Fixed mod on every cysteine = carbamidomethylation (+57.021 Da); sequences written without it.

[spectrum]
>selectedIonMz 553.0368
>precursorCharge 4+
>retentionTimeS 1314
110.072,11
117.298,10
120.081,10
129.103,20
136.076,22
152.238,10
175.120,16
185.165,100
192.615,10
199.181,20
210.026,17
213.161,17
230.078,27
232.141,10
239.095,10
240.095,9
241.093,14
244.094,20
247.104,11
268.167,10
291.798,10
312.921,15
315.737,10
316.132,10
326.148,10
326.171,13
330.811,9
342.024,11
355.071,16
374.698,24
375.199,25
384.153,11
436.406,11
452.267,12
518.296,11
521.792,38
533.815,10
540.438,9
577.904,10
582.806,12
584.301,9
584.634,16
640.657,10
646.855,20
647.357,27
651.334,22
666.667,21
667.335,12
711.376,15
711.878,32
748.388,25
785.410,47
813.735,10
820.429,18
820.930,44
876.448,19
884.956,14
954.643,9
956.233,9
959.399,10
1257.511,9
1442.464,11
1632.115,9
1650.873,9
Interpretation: LVGGDQAFEKRPYPPGQHGR (very likely)
Formula: C98H149N31O28 | Theoretical neutral mass: 2208.1188 Da | Precursor error: -0.3 ppm | Intensity explained: 36% | Backbone bonds with an ion: 9 of 19 | Source protein: Small ribosomal subunit protein uS4 (rpsD, A0QKU6) | Precursor neutral mass: 2208.118 Da | Order not fixed by the main ion series: L1-V2, G3-Q6, A7-F8, R11-Y13, P15-H18
Assignments: y1 (175.120), y2 (232.141), y6 (651.334), y6^2+ (326.171), y7 (748.388), y7^2+ (374.698), y10^2+ (582.806), y11^2+ (646.855), y12^2+ (711.376), y14^2+ (820.429), b2 (213.161), a2 (185.165), int(GGD) (230.078), imm. H (110.072), imm. F (120.081), imm. Y (136.076), y11^2+ 13C (647.357)

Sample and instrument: Origin (species): Mycobacterium avium 104. Digestion protease: trypsin. The instrument was Orbitrap Fusion.